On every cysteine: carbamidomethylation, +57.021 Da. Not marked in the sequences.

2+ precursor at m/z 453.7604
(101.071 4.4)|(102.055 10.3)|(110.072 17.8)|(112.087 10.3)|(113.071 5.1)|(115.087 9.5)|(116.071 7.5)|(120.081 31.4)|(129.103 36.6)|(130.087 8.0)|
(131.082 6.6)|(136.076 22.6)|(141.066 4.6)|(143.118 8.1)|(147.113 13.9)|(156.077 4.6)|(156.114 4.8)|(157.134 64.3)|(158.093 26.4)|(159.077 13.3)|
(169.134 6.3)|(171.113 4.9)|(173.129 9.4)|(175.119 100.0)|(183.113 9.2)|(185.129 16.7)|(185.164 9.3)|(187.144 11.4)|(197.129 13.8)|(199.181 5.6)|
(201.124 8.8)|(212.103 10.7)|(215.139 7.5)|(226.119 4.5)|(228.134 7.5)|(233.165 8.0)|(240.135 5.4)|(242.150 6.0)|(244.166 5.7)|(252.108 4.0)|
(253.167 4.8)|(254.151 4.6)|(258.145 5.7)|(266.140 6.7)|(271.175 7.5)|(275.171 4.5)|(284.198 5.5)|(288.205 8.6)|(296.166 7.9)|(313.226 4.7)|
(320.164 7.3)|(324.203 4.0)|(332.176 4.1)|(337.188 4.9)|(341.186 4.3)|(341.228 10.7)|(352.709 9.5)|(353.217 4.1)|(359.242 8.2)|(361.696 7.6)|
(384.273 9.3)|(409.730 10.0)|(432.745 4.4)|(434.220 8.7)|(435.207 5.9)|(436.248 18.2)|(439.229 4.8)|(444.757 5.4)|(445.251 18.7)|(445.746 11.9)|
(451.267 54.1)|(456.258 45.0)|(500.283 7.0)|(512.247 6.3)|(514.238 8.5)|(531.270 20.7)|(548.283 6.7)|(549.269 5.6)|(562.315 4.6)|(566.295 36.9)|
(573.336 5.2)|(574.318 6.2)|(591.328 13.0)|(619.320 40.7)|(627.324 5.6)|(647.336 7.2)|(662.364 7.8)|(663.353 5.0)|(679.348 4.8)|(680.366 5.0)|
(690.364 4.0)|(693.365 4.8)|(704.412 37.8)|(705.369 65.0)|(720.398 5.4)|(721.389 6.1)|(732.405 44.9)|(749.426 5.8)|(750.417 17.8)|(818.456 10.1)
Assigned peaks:
112.09  immonium R-NH3
136.08  immonium Y
157.13  a(2)
158.09  y(1)-NH3
175.12  y(1)
185.13  b(2)
271.18  y(2)-NH3
288.21  y(2)
324.20  b(3)-NH3
341.23  b(3)
409.73  y(6)-NH3++
439.23  b(4)-NH3
444.76  prec-H2O++
445.25  prec-NH3++
451.27  y(3)
456.26  b(4)
548.28  y(4)-H2O
549.27  y(4)-NH3
566.30  y(4)
591.33  a(5)
619.32  b(5)
704.41  a(6)
705.37  y(5)-NH3
732.41  b(6)
818.46  y(6)-NH3
Candidates, best first:
* AIRDYLR [fairly high]
Calculated mass: 905.5083 Da
Mass error: -2.3 ppm
Explained intensity: 52%
Organism: Vibrio cholerae
Order not fixed by the main ion series: A1-I2

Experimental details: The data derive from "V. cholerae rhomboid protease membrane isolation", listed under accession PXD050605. Sample: Vibrio cholerae O1 biovar El Tor str. N16961. Membrane fractions of Vibrio cholerae wild type, a glpG deletion mutant and an rssP insertion mutant were compared by label-free proteomics. The aim was to find proteins that need the rhomboid proteases GlpG or RssP for membrane localization. Cells lysed by French Press, membranes pelleted by ultracentrifugation, SDS-PAGE gel cut into 10 bands, in-gel trypsin digestion, nanoLC-MS/MS on Orbitrap Fusion Lumos, data-dependent acquisition. The digesting enzyme was trypsin. Spectra from Orbitrap Fusion Lumos.